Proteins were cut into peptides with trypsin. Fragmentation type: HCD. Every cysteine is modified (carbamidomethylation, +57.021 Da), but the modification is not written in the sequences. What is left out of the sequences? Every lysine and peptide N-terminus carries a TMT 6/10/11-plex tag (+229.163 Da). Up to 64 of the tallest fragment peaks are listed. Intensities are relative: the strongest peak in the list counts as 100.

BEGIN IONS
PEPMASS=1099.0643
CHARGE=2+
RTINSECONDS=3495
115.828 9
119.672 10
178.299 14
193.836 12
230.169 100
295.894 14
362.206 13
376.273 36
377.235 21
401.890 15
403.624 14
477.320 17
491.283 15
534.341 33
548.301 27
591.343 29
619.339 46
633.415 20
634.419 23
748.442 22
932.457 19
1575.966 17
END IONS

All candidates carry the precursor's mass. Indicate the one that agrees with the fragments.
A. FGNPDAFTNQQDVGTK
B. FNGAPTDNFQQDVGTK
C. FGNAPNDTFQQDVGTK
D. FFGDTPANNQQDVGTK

The peptide is FNGAPTDNFQQDVGTK (B).

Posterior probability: 0.99
Fragment ions: 376.273 (y1), 477.320 (y2), 534.341 (y3), 633.415 (y4), 748.442 (y5), 377.235 (b1), 491.283 (b2), 548.301 (b3), 619.339 (b4), 932.457 (b7), 591.343 (a4), 230.169 (cleaved tag)